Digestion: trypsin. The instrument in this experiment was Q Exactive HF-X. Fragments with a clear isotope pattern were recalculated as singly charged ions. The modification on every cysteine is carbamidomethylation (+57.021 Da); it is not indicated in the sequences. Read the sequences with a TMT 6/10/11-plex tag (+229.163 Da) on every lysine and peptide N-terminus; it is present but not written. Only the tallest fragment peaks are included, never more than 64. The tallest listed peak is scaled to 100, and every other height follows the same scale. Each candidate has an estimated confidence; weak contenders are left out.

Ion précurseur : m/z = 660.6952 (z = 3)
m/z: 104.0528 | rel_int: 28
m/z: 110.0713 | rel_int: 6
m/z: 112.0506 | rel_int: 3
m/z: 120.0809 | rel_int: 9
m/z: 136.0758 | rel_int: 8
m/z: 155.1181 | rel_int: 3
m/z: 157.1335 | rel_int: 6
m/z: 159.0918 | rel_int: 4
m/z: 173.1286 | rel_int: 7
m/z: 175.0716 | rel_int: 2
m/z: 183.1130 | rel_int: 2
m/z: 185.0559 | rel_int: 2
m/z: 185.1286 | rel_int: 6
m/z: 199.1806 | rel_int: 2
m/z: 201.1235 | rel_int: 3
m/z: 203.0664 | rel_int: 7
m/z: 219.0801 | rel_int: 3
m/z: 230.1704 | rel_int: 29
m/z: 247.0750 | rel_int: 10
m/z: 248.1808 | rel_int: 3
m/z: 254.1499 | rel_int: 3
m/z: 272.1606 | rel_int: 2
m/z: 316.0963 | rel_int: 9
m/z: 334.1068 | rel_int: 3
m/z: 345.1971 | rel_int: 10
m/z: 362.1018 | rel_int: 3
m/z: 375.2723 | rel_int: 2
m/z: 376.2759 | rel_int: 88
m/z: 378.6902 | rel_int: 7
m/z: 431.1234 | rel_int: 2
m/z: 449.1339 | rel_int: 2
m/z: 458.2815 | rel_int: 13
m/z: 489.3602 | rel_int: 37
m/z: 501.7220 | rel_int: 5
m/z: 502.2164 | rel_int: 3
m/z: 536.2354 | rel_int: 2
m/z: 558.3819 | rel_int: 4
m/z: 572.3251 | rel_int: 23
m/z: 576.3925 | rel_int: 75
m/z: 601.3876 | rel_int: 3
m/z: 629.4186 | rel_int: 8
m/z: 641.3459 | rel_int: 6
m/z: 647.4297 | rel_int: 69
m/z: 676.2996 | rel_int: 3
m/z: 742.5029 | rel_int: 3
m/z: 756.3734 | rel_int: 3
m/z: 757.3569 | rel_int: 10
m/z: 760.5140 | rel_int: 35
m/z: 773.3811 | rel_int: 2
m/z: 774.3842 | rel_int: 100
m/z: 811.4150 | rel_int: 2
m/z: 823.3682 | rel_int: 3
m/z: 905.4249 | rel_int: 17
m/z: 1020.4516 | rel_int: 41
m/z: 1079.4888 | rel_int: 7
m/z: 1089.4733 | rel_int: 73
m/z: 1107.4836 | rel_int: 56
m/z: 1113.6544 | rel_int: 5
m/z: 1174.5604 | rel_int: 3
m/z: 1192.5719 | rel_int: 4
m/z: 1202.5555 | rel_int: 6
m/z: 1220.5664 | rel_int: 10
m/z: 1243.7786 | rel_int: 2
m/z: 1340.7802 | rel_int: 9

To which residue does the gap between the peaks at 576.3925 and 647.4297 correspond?
The difference is 71.0372, which corresponds to alanine (A), residue mass 71.0371.

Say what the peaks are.
376.2759 y1 | 489.3602 y2 | 576.3925 y3 | 647.4297 y4 | 760.5140 y5 | 345.1971 b1 | 458.2815 b2 | 572.3251 b3 | 774.3842 b5 | 905.4249 b6 | 1020.4516 b7 | 1107.4836 b8 | 1220.5664 b9 | 558.3819 y3-18 | 629.4186 y4-18 | 742.5029 y5-18 | 641.3459 b4-18 | 756.3734 b5-18 | 757.3569 b5-17 | 1089.4733 b8-18 | 1202.5555 b9-18 | 1079.4888 a8 | 1192.5719 a9 | 157.1335 LA-28 internal | 173.1286 SI-28 internal | 175.0716 SD-28 internal | 183.1130 SI-18 internal | 185.0559 SD-18 internal | 185.1286 LA internal | 201.1235 SI internal | 203.0664 SD internal | 219.0801 DM-28 internal | 247.0750 DM internal | 254.1499 LAS-18 internal | 272.1606 LAS internal | 316.0963 SDM-18 internal | 334.1068 SDM internal | 362.1018 DMD internal | 449.1339 SDMD internal | 104.0528 imm(M) | 230.1704 cleaved tag

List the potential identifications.
DLNSDMDSILASLK (99%)

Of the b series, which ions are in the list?
b1, b2, b3, b5, b6, b7, b8 and b9.

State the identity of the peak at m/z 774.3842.
It is b5 at m/z 774.3842: the first 5 residues (DLNSD), charge 1+.

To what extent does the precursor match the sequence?
-0.7 ppm, based on a calculated m/z of 660.6956.